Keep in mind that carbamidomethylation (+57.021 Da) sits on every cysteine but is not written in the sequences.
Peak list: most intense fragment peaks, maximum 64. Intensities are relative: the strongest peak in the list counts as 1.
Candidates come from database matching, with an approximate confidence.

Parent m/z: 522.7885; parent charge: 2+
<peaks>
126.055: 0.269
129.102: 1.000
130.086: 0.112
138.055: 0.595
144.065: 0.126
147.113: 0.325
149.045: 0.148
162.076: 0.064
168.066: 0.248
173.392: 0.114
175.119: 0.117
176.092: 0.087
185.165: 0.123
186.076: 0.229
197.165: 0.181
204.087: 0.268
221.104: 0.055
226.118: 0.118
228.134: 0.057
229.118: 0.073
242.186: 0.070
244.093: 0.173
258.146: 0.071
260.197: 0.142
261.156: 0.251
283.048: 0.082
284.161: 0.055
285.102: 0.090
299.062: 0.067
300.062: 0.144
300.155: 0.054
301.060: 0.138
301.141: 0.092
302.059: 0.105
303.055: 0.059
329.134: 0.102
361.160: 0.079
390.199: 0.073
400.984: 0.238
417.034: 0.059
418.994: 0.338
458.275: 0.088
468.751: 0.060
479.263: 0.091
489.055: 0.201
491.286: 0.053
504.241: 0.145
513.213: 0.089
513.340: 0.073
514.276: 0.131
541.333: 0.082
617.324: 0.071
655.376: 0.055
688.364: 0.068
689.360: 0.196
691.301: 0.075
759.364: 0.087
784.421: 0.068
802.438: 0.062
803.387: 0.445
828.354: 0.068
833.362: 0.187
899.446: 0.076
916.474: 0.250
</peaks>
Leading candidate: KIGIENNEK
Est. probability: 98%
Monoisotopic mass: 1043.5611 Da | Precursor mass error: +1.3 ppm | Share of listed intensity explained: 31% | Bonds covered: 5 of 8 | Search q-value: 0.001 | Measured neutral mass: 1043.562 Da
Fragment matches:
- y1, 147.11
- y3, 390.20
- y4, 504.24
- y7, 803.39
- y8, 916.47
- b2, 242.19
- b5, 541.33
- b6, 655.38
- y1-H2O, 129.10
- y1-NH3, 130.09
- y2-H2O, 258.15
- y8-NH3, 899.45
- a5, 513.34
- prec-NH3++, 514.28

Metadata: Recorded for this sample: organism: human gut microbiota; material: fecal microbes (stool). Digestion: trypsin. Instrument: Orbitrap Fusion; fragmentation: HCD.